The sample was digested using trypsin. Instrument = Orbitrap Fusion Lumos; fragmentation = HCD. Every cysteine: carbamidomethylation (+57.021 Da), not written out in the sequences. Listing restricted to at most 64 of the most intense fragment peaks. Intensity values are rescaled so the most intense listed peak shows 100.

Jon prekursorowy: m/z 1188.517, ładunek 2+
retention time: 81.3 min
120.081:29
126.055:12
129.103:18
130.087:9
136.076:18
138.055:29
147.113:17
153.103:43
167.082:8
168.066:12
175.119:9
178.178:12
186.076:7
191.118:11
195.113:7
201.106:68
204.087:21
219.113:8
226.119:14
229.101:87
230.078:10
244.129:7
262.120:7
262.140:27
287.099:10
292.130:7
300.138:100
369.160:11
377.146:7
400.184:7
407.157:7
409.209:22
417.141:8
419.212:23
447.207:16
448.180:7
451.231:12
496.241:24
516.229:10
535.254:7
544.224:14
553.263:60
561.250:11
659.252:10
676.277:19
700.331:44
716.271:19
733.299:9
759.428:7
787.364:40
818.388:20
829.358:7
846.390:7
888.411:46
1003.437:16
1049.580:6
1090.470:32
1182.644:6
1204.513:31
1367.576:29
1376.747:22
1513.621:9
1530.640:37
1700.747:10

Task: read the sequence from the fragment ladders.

At charge 2+, a precursor m/z of 1188.517 gives a neutral mass of 2375.019 Da.

y ladder from the C-terminus, baseline water + proton = 19.018:
y1 147.113: +128.095 = K
y2 262.140: +115.027 = D
y3 409.209: +147.069 = F
y4 496.241: +87.032 = S
y5 553.263: +57.022 = G
y6 700.331: +147.068 = F
y7 787.364: +87.033 = S
y8 888.411: +101.047 = T
y9 1003.437: +115.026 = D
y10 1090.470: +87.033 = S
y11 1204.513: +114.043 = N
y12 1367.576: +163.063 = Y
y13 1530.640: +163.064 = Y
y15 1700.747: +170.107 = a gap consistent with A + V, or G + L/I
Subtract the last y ion from the whole peptide (MH+): 675.28 = unidentified residues

The b ladder begins at 1.007 (a proton) and is read from the N-terminus:
b2 229.101: +228.094 = a gap consistent with D + L/I, or E + V, or M + P, or N + N
b3 300.138: +71.037 = A
b4 447.207: +147.069 = F
b5 561.250: +114.043 = N
b6 676.277: +115.027 = D
b7 733.299: +57.022 = G
b8 846.390: +113.091 = L/I

That gives [gap 228.094]AFNDGLYYNSDTSFGSFDK; these steps do not settle the rest. L is written for L/I.

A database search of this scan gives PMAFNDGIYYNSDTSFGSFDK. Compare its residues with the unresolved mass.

228.094 = PM (calculated 228.093)
Total: 2375.005 Da calculated, 2375.019 Da from the precursor.

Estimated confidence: near certain
Peak assignments: {"300.14": "b3", "229.10": "b2", "201.11": "a2", "553.26": "y5", "888.41": "y8", "700.33": "y6", "787.36": "y7", "1530.64": "y13", "1090.47": "y10", "1204.51": "y11", "1367.58": "y12", "120.08": "immonium F", "262.14": "y2", "496.24": "y4", "419.21": "a4", "409.21": "y3", "818.39": "a8", "676.28": "b6", "716.27": "b7-NH3", "129.10": "y1-H2O", "136.08": "immonium Y", "147.11": "y1", "1003.44": "y9", "447.21": "b4", "544.22": "b5-NH3", "561.25": "b5", "191.12": "AF-CO internal", "230.08": "ND internal", "659.25": "b6-NH3", "287.10": "NDG internal", "1700.75": "y15", "733.30": "b7", "1513.62": "y13-NH3", "130.09": "y1-NH3", "219.11": "AF internal", "377.15": "FND internal", "407.16": "GSFD internal", "292.13": "SFG internal", "846.39": "b8", "448.18": "AFND internal", "400.18": "NDGI internal", "829.36": "b8-NH3", "535.25": "y5-H2O", "244.13": "y2-H2O", "262.12": "FN internal"}